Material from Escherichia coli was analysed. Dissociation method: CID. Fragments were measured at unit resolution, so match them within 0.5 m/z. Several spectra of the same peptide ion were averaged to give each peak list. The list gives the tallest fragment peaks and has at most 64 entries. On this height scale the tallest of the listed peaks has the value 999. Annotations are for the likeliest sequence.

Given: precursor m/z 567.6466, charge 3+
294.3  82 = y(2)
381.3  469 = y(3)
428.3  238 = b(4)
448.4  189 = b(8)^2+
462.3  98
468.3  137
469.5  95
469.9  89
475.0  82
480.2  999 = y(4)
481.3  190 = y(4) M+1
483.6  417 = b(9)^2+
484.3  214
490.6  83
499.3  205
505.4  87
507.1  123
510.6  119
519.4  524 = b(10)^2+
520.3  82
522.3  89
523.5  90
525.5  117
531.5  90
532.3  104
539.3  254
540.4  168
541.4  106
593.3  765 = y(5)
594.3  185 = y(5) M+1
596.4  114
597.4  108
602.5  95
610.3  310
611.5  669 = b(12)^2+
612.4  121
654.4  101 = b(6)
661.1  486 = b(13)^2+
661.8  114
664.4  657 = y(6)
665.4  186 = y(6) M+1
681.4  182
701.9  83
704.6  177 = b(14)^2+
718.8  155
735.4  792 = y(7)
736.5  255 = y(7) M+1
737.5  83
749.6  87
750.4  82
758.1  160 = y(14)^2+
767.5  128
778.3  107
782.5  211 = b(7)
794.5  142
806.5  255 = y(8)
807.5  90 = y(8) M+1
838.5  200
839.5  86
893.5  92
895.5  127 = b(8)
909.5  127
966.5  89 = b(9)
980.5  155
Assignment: GELKPEQLAAALVSM[Oxidation]K
Certainty: 0.99
Mods: oxidation on M15; Elemental formula: C74H129N19O24S; Bonds covered: 11 of 15; From protein: Bifunctional protein TrpGD (trpGD, P00904); Species: Escherichia coli; Stretches of unproven order: G1-E2, L3-K4, P5-E6, M15-K16